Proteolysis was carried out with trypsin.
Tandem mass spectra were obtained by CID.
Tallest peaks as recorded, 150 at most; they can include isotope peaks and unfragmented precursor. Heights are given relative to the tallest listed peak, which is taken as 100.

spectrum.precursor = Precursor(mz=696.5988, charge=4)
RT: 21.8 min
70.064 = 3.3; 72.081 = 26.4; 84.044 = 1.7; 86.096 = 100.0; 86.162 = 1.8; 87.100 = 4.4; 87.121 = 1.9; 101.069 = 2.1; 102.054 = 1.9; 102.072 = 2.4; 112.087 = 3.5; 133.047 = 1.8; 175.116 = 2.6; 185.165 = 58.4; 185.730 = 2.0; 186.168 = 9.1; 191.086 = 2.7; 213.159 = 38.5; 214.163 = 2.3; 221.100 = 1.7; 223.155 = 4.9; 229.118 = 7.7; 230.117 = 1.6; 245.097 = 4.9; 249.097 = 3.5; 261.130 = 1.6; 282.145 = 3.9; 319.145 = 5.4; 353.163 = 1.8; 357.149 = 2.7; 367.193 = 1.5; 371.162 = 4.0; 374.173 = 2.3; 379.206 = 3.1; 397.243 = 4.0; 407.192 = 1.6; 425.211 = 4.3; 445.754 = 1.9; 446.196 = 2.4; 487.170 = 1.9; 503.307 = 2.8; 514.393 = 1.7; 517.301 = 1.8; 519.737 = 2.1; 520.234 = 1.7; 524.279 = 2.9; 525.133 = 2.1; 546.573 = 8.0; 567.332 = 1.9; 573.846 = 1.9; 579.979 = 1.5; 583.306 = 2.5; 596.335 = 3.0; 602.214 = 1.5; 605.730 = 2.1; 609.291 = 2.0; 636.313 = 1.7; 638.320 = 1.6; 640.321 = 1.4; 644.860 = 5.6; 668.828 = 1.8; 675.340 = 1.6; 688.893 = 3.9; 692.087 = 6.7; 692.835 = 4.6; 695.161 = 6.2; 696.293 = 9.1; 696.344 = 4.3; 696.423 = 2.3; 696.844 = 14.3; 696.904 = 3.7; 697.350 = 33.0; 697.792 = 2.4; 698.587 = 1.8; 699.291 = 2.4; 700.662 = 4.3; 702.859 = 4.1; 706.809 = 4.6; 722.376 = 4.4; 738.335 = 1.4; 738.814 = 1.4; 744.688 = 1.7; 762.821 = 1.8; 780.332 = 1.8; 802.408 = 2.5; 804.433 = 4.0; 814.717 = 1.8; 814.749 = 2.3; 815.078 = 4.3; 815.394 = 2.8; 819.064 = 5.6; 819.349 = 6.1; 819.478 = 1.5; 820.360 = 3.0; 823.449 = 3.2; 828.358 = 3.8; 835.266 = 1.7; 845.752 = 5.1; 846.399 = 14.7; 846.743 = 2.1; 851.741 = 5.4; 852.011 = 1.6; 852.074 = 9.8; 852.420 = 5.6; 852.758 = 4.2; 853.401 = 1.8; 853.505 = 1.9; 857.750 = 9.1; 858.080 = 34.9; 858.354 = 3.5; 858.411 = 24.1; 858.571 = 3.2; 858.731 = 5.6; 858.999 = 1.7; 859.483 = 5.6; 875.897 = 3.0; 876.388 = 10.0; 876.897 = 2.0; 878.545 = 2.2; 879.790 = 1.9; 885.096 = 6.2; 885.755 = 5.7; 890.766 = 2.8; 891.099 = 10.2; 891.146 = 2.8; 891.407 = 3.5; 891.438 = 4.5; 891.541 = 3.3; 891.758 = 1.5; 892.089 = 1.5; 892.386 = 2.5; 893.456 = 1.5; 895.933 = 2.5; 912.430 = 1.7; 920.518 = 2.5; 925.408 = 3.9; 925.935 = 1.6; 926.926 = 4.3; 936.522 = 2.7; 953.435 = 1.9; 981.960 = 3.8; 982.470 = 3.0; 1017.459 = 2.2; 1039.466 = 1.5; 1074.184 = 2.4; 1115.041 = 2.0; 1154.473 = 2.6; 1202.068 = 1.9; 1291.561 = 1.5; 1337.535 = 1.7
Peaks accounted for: immonium V = 72.081, immonium E-H2O = 84.044, immonium L/I = 86.096, immonium L/I 13C = 87.100, immonium E = 102.054, immonium R-NH3 = 112.087, y1 = 175.116, a2 = 185.165, a2 13C = 186.168, b2 = 213.159, b2 13C = 214.163, int. VE = 229.118, int. NNQ = 357.149, int. LQH = 379.206, y3 = 425.211, y7++ = 446.196, b9++ = 517.301, y8++ = 519.737, y8++ 13C = 520.234, y4 = 524.279, y13+++ = 546.573, b10++ = 573.846, prec-H2O++++ = 692.087, y17+++ = 700.662, b7-NH3 = 804.433, y20+++ = 814.717, y13++ = 819.349, y21+++ = 857.750, y14++ = 875.897, y22+++ = 890.766, y7 = 891.407, y15++ = 925.408, y16++ = 981.960, y16++ 13C = 982.470
Shortlist:
#1 IVETLQHIVLNNQQDFHDDVSYR, probability 0.99
PTMs: none; Molecular formula: C122H187N35O40; Error: -0.5 ppm; Share of listed intensity explained: 42%; Cleavages seen: 13 of 22; Order not shown by the fragments: T4-Q6, N11-D15, H17-D19, S21-Y22